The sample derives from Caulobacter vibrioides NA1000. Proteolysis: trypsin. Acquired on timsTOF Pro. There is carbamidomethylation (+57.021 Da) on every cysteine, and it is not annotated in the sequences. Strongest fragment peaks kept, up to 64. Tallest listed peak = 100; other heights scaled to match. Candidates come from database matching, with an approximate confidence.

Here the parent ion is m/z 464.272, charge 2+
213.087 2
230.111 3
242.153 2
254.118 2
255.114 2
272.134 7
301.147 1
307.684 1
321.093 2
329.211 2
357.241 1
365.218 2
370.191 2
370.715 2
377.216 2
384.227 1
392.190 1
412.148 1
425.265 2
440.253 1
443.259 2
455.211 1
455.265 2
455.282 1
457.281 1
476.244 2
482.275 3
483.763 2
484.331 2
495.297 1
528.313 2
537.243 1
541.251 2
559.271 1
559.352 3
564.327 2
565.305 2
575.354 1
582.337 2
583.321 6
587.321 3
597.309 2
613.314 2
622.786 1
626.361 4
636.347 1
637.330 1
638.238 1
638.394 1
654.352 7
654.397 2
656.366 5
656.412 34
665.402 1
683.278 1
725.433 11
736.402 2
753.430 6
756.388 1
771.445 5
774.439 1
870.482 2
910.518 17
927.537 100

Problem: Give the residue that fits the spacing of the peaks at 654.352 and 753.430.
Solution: gap=99.078; residue=valine (V); residue mass=99.068

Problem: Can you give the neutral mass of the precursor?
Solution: Evaluating 2 × (m/z − 1.00728) gives 926.529 Da.

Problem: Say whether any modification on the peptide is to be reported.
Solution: Nope.

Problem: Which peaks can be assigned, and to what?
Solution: 559.352 y5+ | 656.412 y6+ | 771.445 y7+ | 272.134 b2+ | 482.275 b4+ | 583.321 b5+ | 654.352 b6+ | 753.430 b7+ | 377.216 b7++ | 638.394 y6-H2O+ | 565.305 b5-H2O+ | 636.347 b6-H2O+ | 637.330 b6-NH3+ | 736.402 b7-NH3+ | 626.361 a6+ | 725.433 a7+ | 455.265 prec-H2O++ | 927.537 prec+

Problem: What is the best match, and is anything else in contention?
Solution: RDPLTAVR
Match probability: 99%

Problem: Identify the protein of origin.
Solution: Transglutaminase-like enzyme (CCNA_01672, A0A0H3C8M8), residues 140 to 147.

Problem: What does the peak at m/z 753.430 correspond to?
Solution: It is b7+ at m/z 753.430: the first 7 residues (RDPLTAV), charge 1+.

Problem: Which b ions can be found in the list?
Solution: b2, b4, b5, b6 and b7.

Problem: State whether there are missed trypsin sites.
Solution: 1, after R1.